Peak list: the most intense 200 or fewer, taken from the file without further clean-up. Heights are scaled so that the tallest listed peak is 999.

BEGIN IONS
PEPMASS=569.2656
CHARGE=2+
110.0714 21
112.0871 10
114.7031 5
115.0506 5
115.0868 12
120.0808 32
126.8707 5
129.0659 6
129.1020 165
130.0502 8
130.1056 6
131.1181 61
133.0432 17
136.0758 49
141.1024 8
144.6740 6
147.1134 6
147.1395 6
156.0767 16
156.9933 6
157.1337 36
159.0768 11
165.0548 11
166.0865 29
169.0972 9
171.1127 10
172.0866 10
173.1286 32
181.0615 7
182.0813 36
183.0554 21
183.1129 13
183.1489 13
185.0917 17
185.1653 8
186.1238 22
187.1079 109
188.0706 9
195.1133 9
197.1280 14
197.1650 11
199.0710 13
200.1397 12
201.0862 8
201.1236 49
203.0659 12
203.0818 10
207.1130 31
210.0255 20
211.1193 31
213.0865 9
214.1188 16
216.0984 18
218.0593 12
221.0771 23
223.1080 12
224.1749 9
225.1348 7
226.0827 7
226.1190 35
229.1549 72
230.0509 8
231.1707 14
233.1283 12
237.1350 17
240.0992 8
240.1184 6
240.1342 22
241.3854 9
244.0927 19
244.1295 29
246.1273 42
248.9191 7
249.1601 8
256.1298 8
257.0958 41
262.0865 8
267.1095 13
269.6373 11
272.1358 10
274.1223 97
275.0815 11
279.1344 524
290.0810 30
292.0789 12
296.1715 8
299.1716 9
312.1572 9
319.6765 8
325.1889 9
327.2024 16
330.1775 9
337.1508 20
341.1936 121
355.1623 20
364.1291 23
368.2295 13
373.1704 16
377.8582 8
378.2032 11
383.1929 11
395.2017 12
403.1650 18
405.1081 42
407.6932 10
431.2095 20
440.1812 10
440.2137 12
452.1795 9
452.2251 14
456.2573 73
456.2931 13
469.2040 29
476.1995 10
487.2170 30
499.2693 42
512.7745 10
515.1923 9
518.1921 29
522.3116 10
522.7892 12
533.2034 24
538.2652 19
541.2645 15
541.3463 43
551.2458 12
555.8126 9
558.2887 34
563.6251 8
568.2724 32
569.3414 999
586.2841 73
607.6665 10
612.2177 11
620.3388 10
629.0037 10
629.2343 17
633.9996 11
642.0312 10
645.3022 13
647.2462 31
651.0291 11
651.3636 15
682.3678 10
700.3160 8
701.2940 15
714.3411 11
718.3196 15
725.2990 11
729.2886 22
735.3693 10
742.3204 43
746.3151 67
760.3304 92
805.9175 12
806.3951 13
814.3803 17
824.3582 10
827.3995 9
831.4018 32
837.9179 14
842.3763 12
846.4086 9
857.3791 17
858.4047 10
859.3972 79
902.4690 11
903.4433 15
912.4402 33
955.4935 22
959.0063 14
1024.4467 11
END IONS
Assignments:
y_1 +Y 182.08
y_2 +P 279.13
y_3 +V 378.20
y_5 +KN 620.34
y_6 +D 735.37
y_8 +C(+57.02)E 1024.45
b_2 +LC(+57.02) 274.12
b_3 +E 403.17
b_4 +D 518.19
b_6 +KN 760.33
b_7 +V 859.40
b_6-H2O 742.32
b_7-NH3 842.38
a_2 246.13
a_7 831.40
EDK-H2O internal 355.16
EDK internal 373.17
C(+57.02)ED internal 405.11
EDKN internal 487.22
C(+57.02)EDK internal 533.20
immonium C(cam) 133.04
immonium Y 136.08
Proposed peptide: LC(+57.02)EDKNVPY
Chance of being right: 0.99
Error: -0.5 ppm | Share of listed intensity explained: 25% | Bonds covered: 7 of 8 | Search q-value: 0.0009 | Protein match: Small nuclear ribonucleoprotein associated homolog 13 (snu-13, Q21568) | Residues: 72-80 | Organism: Caenorhabditis elegans | Stretches of unproven order: K5-N6

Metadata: The biological source of the sample is Caenorhabditis elegans. The study asks whether the disordered C-terminal domain of the synaptonemal complex protein SYP-4 carries phosphorylation sites that regulate meiotic crossovers in C. elegans. HA-tagged SYP-4 was immunoprecipitated from meiotic nuclei of synchronised young adults (three biological replicates; two trypsin-digested, one chymotrypsin-digested) and analysed for phosphosites. There are no treatment or genotype comparisons. Cleaved with chymotrypsin.